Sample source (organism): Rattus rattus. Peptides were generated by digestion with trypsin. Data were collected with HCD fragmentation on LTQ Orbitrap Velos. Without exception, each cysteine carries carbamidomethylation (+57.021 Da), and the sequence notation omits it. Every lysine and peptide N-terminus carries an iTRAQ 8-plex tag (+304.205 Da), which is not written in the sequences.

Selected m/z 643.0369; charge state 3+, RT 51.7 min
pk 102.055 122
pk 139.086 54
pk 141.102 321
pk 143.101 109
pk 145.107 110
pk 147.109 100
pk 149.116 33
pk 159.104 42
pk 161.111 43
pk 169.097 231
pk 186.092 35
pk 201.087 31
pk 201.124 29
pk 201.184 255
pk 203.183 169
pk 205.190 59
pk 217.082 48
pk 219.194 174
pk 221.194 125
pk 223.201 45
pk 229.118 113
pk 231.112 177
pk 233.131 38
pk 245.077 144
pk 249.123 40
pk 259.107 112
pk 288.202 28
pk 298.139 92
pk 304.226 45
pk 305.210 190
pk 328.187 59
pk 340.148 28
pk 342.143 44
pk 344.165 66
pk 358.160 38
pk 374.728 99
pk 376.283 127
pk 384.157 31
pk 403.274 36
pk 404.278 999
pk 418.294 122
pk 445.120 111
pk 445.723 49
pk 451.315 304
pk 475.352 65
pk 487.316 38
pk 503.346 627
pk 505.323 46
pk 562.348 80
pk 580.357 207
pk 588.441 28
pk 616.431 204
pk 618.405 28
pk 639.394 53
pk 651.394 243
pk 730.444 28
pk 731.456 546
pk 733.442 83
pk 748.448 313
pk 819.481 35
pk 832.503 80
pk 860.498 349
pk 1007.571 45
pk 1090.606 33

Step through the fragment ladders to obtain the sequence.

The precursor at m/z 643.0369 with charge 3+ has a neutral mass of 1926.089 Da.

Starting from water plus a proton (19.018), the y series reads from the C-terminus:
y1 451.315: +432.297 = K(+304.21)
y2 580.357: +129.042 = E
y3 651.394: +71.037 = A
y4 748.448: +97.054 = P
y5 819.481: +71.033 = A
From the last y ion up to MH+: 1107.62 = a stretch of undetermined residues

Reading the b ions from the N-terminus, with a proton (1.007) as the start:
b1 404.278: +403.271 = V with the terminal +304.21
b2 503.346: +99.068 = V
b3 616.431: +113.085 = L/I
b4 731.456: +115.025 = D
b5 860.498: +129.042 = E
b6 1007.571: +147.073 = F

From b 1007.571, y 819.481 and the neutral mass: 101.05 = T

Peptide matched to the spectrum: VVLDEFTAPAEK, computed mass 1926.092 Da. The ladders do not distinguish L from I.

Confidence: very high, 99%
Labelled peaks:
102.055  immonium E
141.102  int AP-CO
169.097  int AP
201.087  int AE
201.124  int LD-CO
217.082  int DE-CO
229.118  int LD
231.112  int FT-H2O
245.077  int DE
249.123  int FT
298.139  int PAE
305.210  cleaved tag
328.187  int VLD
340.148  int LDE-H2O
358.160  int LDE
374.728  y4²⁺
376.283  a1
404.278  b1
451.315  y1
475.352  a2
503.346  b2
562.348  y2-H2O
580.357  y2
588.441  a3
616.431  b3
651.394  y3
730.444  y4-H2O
731.456  b4
748.448  y4
819.481  y5
832.503  a5
860.498  b5
1007.571  b6
1090.606  b7-H2O